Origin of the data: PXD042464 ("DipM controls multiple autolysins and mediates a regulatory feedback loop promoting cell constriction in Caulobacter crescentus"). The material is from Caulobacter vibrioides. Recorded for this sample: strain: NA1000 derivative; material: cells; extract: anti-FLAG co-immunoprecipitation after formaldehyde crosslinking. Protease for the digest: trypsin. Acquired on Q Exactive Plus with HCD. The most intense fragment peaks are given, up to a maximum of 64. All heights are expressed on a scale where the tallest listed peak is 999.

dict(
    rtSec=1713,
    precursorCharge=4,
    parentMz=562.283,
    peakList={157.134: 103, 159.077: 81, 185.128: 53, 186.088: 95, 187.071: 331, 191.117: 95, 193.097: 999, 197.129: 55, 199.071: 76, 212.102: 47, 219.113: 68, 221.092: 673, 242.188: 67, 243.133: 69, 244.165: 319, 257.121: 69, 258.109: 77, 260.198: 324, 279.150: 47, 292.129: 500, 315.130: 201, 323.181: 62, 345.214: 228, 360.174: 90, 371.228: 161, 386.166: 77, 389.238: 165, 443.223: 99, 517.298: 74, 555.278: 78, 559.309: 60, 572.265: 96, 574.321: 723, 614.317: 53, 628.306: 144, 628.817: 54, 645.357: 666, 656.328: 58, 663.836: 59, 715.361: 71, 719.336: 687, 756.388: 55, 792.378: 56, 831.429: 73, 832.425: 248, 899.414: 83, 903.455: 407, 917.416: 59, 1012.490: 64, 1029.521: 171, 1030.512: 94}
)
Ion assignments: 199.07 is b2-H2O, 242.19 is y2-H2O, 258.11 is internal DAA, 260.20 is y2, 279.15 is y5-NH3++, 315.13 is internal GQE, 323.18 is y6++, 371.23 is y3-H2O, 386.17 is internal EAGQ, 389.24 is y3, 443.22 is y9-NH3++, 517.30 is y4, 555.28 is b5-H2O, 574.32 is y5, 628.31 is b12-H2O++, 645.36 is y6, 656.33 is b6-H2O, 663.84 is b13-H2O++, 756.39 is y7-H2O, 792.38 is b16-H2O++, 831.43 is y8, 899.41 is b9-H2O, 917.42 is b9, 1012.49 is b10-H2O, 1030.51 is b10
Top candidate: ESVKETGADLKDAAGEAGQELK (fairly high)
Modifications: none
Monoisotopic mass: 2245.1074 Da
Share of listed intensity explained: 39%
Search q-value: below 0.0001
Protein match: Conserved cell surface protein (CCNA_00282, A0A0H3C471)
Precursor neutral mass: 2245.103 Da
Order not shown by the fragments: E1-D9, K11-A14, G15-E16, L21-K22
Likely also present: GYALC[Carbamidomethyl]DVTPK (2+, m/z 562.28): 221.09 is b2, 244.17 is y2, 292.13 is b3, 345.21 is y3, 559.31 is y5, 719.34 is y6, 832.43 is y7